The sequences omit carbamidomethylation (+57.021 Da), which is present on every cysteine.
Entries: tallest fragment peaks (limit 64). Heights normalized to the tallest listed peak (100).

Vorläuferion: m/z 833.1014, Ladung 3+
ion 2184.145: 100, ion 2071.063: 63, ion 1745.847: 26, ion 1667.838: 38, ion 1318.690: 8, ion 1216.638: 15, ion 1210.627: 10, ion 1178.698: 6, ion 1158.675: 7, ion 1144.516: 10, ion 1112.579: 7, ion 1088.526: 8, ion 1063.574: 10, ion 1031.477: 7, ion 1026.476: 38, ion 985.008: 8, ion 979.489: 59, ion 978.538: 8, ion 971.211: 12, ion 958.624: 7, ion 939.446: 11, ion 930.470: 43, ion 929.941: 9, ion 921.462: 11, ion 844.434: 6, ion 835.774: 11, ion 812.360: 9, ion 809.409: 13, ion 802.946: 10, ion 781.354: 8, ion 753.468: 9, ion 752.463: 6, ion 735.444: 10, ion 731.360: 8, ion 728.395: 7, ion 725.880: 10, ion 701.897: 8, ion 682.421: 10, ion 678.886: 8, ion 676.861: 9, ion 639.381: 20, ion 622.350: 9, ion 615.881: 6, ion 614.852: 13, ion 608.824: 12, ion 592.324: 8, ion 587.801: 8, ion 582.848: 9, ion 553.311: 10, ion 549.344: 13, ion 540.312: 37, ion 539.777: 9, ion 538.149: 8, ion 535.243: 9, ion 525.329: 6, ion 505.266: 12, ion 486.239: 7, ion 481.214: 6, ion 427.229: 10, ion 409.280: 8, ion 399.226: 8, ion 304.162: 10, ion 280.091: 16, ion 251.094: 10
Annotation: none made
Top candidate: no peptide assigned

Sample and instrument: The sample comes from Flavobacterium johnsoniae. Digestion: trypsin. Which instrument? timsTOF Pro.